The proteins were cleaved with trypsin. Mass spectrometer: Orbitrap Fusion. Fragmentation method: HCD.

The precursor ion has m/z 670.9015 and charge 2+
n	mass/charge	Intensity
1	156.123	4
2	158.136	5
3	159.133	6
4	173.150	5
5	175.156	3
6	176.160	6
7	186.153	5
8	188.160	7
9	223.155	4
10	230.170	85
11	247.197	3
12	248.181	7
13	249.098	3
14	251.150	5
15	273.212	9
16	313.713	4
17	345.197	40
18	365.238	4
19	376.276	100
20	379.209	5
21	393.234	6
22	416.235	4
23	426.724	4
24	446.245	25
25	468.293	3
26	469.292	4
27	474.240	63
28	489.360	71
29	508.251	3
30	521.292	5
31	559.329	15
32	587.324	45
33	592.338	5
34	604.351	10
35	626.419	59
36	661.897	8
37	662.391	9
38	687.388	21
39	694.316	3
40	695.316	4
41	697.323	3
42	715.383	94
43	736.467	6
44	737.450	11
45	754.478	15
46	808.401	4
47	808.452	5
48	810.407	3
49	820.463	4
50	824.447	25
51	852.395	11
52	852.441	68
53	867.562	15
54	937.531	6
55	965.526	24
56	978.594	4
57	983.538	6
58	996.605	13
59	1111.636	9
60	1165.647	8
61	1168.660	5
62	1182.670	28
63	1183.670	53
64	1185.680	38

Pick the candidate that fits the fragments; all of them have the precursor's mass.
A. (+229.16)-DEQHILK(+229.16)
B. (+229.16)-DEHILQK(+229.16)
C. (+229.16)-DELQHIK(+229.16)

Candidate C. Matched b and y ions per candidate: 9 for A, 6 for B and 13 for C.

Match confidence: very strong, 99%
Interpreted peaks: 376.276 -> y1, 715.383 -> b4, 230.170 -> tag ion, 489.360 -> y2, 852.441 -> b5, 474.240 -> b2, 626.419 -> y3, 587.324 -> b3, 345.197 -> b1, 824.447 -> a5, 446.245 -> a2, 965.526 -> b6, 687.388 -> a4, 754.478 -> y4, 867.562 -> y5, 559.329 -> a3, 996.605 -> y6, 737.450 -> y4-17, 662.391 -> prec-17^2+, 661.897 -> prec-18^2+, 937.531 -> a6, 736.467 -> y4-18, 379.209 -> LQH internal, 251.150 -> HI internal, 223.155 -> HI-28 internal, 426.724 -> b5^2+, 978.594 -> y6-18, 508.251 -> ELQH internal